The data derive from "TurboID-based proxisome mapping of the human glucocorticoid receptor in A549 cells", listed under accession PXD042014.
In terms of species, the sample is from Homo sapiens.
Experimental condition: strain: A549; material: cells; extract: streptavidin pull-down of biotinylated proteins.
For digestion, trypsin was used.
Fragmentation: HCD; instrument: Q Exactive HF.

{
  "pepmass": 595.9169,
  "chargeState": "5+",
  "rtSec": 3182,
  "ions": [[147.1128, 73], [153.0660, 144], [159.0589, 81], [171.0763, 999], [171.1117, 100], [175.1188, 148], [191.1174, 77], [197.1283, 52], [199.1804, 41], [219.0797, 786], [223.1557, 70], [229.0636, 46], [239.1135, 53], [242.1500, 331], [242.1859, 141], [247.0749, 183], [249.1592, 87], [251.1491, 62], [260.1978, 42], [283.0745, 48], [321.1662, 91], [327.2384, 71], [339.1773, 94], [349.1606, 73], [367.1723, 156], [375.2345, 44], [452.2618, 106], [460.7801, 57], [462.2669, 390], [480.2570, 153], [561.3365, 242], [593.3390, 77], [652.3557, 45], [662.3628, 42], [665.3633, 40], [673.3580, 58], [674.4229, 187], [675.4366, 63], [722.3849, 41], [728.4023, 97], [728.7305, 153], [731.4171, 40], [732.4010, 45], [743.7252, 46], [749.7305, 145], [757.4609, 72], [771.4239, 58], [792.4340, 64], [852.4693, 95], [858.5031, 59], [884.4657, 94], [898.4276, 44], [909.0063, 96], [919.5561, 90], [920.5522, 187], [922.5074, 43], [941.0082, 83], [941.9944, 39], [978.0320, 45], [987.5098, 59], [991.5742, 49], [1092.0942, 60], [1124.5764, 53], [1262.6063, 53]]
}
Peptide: AGTHILCIKDM[Oxidation]AGLLKPTACTM[Oxidation]LVSSLR (high)
PTMs: oxidation on M11 and oxidation on M22; Elemental formula: C127H223N35O38S4; Calculated monoisotopic mass: 2974.5476 Da; Backbone bonds with an ion: 9 of 27; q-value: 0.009; Protein: Pyruvate carboxylase, mitochondrial (PC, P11498); Taxon: Homo sapiens; Neutral mass: 2974.548 Da; Order taken from the database: A1-H4, C7-C20, T21-M22, S26-L27
Peak labels: 175.12 is y1, 242.15 is int(AGL), 339.18 is a4, 349.16 is b4-H2O, 367.17 is b4, 375.23 is y3, 452.26 is a5, 462.27 is y4, 480.26 is b5, 561.34 is y5, 593.34 is b6, 674.42 is y6, 757.46 is y7-CH4SO, 858.50 is y8-CH4SO, 922.51 is y8